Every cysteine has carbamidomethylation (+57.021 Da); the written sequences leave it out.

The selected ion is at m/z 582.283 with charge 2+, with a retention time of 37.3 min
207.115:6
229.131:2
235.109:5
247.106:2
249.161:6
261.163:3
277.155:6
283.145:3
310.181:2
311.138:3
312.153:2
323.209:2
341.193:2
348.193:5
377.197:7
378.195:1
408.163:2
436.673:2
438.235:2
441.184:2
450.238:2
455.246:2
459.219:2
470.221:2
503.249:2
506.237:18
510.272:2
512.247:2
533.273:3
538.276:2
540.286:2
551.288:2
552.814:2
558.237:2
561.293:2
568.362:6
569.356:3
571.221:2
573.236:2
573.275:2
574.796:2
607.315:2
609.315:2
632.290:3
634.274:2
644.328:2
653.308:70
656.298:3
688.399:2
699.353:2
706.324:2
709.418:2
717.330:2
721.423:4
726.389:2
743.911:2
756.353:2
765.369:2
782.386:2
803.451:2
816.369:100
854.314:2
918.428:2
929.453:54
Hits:
1. AYLYFEMAR (0.99)
Molecular formula: C55H78N12O14S
Matched intensity: 74%
Precursor neutral mass: 1162.551 Da
Assignments:
377.20  y_3+ +MAR
506.24  y_4+ +E
653.31  y_5+ +F
816.37  y_6+ +Y
929.45  y_7+ +L
235.11  b_2+ +AY
348.19  b_3+ +L
229.13  y_2-NH3+
207.12  a_2+
573.28  precursor-H2O++
249.16  YL-CO internal
277.16  YL internal
283.15  YF-CO internal
311.14  YF internal
571.22  YFEM internal

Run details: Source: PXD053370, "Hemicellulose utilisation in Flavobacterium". Material from Flavobacterium sp. F52 was analysed. The sample: strain: DSM2064 (UW101); material: whole cells; medium: minimal A medium with xyloglucan. Digest: trypsin. Tandem mass spectra were obtained on Orbitrap Fusion.